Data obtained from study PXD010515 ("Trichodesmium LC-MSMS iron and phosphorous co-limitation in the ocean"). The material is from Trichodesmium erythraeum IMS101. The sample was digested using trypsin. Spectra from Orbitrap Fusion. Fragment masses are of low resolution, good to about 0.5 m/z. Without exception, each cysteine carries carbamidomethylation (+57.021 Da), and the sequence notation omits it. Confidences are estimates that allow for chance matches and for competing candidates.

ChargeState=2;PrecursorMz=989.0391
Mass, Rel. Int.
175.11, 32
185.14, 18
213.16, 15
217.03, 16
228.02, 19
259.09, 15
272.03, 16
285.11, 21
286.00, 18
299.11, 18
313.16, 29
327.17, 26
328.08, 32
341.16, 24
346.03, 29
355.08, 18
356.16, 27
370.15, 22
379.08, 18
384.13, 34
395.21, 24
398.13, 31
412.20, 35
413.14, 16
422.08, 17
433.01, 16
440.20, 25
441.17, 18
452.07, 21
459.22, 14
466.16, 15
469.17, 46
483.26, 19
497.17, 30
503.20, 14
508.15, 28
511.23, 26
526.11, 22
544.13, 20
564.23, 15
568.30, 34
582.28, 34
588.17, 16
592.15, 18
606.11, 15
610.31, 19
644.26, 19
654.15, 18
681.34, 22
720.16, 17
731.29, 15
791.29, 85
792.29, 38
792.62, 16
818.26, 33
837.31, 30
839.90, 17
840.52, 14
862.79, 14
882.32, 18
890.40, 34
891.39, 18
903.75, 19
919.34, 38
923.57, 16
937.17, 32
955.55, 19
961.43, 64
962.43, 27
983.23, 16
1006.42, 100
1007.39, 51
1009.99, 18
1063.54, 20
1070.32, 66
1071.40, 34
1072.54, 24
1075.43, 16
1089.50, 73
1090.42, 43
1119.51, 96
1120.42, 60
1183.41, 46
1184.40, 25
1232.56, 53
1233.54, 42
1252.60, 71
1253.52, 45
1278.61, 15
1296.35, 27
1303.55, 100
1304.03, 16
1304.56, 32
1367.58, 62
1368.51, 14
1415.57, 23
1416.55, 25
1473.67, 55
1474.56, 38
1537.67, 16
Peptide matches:
  VLGGIGIAIISTSSGIM(+15.99)TDR (90%)
PTMs: oxidation on M17; Theoretical neutral mass: 1976.0612 Da; Mass error: +1.2 ppm; Share of listed intensity explained: 20%; Protein's organism: Trichodesmium erythraeum; Precursor neutral mass: 1976.064 Da; Residues whose order the peaks leave open: V1-L2, S13-D19
Fragment assignments: 175.11 = y1, 882.32 = y8, 983.23 = y9, 1070.32 = y10, 1183.41 = y11, 1296.35 = y12, 1367.58 = y13, 1537.67 = y15, 213.16 = b2, 327.17 = b4, 440.20 = b5, 497.17 = b6, 610.31 = b7, 681.34 = b8, 272.03 = y2-18, 1278.61 = y12-18, 422.08 = b5-18, 185.14 = a2, 299.11 = a4, 592.15 = b7-18 or y11^2, 1071.40 = y10+i, 1184.40 = y11+i, 1368.51 = y13+i